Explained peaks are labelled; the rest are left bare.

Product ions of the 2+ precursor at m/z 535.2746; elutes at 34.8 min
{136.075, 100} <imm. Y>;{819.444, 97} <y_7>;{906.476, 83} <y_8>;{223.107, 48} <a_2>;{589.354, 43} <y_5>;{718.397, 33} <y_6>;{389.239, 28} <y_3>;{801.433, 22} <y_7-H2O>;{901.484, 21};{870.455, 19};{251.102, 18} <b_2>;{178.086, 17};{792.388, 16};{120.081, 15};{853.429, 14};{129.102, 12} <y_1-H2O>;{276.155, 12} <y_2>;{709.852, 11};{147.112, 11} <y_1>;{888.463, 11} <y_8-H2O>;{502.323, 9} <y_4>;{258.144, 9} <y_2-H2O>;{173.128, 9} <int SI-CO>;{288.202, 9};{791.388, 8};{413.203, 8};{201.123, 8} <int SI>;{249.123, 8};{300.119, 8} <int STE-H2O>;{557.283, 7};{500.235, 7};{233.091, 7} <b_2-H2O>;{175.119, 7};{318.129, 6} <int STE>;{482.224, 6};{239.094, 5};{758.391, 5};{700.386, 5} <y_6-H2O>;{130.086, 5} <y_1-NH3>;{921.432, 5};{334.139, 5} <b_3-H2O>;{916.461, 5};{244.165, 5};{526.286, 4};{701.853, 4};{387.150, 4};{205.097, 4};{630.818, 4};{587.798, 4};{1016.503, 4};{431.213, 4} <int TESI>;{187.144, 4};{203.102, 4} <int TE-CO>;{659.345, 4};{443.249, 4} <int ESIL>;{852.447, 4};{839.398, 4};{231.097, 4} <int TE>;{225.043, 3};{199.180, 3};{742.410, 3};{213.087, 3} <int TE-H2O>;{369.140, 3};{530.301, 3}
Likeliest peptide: YSTESILEK
Confidence in the match: firm, 99%
Modified residues: none | Theoretical neutral mass: 1068.5339 Da | Mass error: +0.7 ppm | Matched intensity: 70% | Bond coverage: 8 of 8

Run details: The sample was prepared from Staphylococcus aureus. Experimental condition: extract: insoluble protein fraction, trypsin digest. Digestion: trypsin. Instrument used: Q Exactive.